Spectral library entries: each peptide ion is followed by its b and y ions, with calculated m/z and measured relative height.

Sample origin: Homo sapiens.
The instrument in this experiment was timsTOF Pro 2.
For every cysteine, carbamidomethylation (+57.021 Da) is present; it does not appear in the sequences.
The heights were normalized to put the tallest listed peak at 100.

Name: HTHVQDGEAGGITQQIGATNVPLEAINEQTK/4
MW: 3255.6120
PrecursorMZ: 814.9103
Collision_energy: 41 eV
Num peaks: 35
248.160 34 y2
452.699 100 b8^2+
475.241 29 b4
488.218 49 b9^2+
545.239 25 b11^2+
571.806 41 y10^2+
601.781 58 b12^2+
603.300 35 b5
619.305 30 y5
652.305 44 b13^2+
716.334 48 b14^2+
718.327 19 b6
732.389 28 y6
780.363 70 b15^2+
803.426 30 y7
836.906 47 b16^2+
865.416 31 b17^2+
900.935 39 b18^2+
904.391 19 b8
913.486 24 y17^2+
932.468 36 y8
951.459 40 b19^2+
975.428 15 b9
977.516 28 y18^2+
1008.480 33 b20^2+
1032.449 16 b10
1045.552 27 y9
1058.014 11 b21^2+
1084.582 30 y20^2+
1089.471 24 b11
1142.605 29 y10
1202.555 14 b12
1241.674 3 y11
1263.123 30 b25^2+
1303.603 16 b13

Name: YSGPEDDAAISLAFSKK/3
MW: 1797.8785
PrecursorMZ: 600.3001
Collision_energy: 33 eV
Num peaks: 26
251.103 49 b2
275.208 35 y2
362.240 31 y3
390.734 62 y7^2+
405.177 57 b4
447.276 55 y8^2+
509.308 30 y4
518.313 56 y10^2+
534.219 11 b5
580.345 66 y5
633.340 41 y12^2+
649.246 32 b6
693.429 36 y6
697.862 39 y13^2+
746.388 49 y14^2+
764.273 21 b7
774.899 46 y15^2+
780.461 100 y7
818.415 73 y16^2+
835.310 17 b8
893.545 28 y8
906.348 26 b9
964.583 45 y9
1035.620 33 y10
1106.464 19 b11
1265.674 30 y12

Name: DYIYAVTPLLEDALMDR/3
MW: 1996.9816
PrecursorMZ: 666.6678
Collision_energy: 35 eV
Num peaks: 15
392.182 77 b3
421.186 67 y3
534.270 57 y4
555.245 76 b4
586.803 77 y10^2+
605.308 81 y5
626.282 66 b5
637.326 100 y11^2+
720.334 38 y6
826.398 45 b7
849.377 34 y7
962.461 55 y8
1036.535 30 b9
1075.545 19 y9
1172.598 39 y10

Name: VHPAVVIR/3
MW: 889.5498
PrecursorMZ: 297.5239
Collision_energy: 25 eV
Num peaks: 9
237.135 100 b2
288.203 31 y2
334.187 33 b3
387.271 77 y3
405.224 94 b4
486.340 45 y4
504.293 20 b5
557.377 34 y5
654.430 41 y6

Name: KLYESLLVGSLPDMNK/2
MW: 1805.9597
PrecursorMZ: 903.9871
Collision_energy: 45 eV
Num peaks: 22
261.156 84 y2
392.196 75 y3
405.250 61 b3
507.223 51 y4
534.292 33 b4
604.276 66 y5
621.324 75 b5
717.360 82 y6
734.408 68 b6
804.392 100 y7
847.492 20 b7
861.413 66 y8
946.561 58 b8
960.482 92 y9
1003.582 41 b9
1073.566 37 y10
1090.614 29 b10
1186.650 49 y11
1203.698 30 b11
1402.725 38 y13
1415.778 41 b13
1546.819 27 b14

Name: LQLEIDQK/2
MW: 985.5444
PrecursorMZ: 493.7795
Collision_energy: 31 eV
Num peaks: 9
242.150 36 b2
275.171 14 y2
355.234 24 b3
390.198 16 y3
484.277 18 b4
503.282 25 y4
632.325 47 y5
745.409 100 y6
873.468 13 y7

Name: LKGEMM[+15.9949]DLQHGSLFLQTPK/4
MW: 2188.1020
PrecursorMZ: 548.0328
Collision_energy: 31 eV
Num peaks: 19
345.213 55 y3
473.272 32 y4
559.291 73 b5
564.314 66 y10^2+
586.356 100 y5
600.281 79 b10^2+
628.343 51 y11^2+
628.792 63 b11^2+
672.308 65 b12^2+
706.326 62 b6
728.850 54 b13^2+
733.424 48 y6
742.399 79 y13^2+
821.353 31 b7
846.508 39 y7
973.479 5 b17^2+
974.469 13 y17^2+
990.562 34 y9
1062.496 33 b9

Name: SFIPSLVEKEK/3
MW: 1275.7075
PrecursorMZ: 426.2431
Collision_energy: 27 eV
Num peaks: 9
267.150 98 y4^2+
404.250 33 y3
416.742 72 y7^2+
465.269 100 y8^2+
533.293 65 y4
632.361 45 y5
745.445 43 y6
832.477 70 y7
929.530 32 y8

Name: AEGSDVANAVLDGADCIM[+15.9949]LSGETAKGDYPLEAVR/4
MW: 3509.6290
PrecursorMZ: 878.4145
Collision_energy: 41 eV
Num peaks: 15
460.167 42 b5
559.236 47 b6
684.404 71 y6
744.316 36 b8
796.899 83 y15^2+
815.353 67 b9
847.467 36 y7
853.441 65 y16^2+
914.421 36 b10
926.959 100 y17^2+
983.501 55 y18^2+
1019.516 27 y9
1121.030 50 y20^2+
1242.573 43 y23^2+
1385.618 65 b15

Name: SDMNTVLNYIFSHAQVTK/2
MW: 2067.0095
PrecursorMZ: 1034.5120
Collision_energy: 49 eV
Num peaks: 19
248.160 44 y2
448.150 58 b4
475.287 51 y4
546.325 50 y5
549.197 44 b5
648.266 31 b6
683.383 32 y6
761.350 58 b7
770.416 64 y7
875.393 34 b8
917.484 100 y8
1030.568 44 y9
1038.456 27 b9
1151.540 41 b10
1193.631 14 y10
1298.609 33 b11
1307.674 38 y11
1420.758 12 y12
1519.827 22 y13

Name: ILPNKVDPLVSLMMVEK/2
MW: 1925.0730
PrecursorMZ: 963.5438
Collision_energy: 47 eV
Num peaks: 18
227.175 100 b2
276.155 87 y2
375.224 64 y3
566.366 57 b5
637.305 79 y5
665.434 71 b6
750.389 43 y6
780.461 46 b7
837.421 64 y7
877.514 31 b8
936.489 50 y8
990.598 64 b9
1049.573 29 y9
1089.667 54 b10
1146.626 100 y10
1261.653 50 y11
1360.721 51 y12
1602.859 9 y14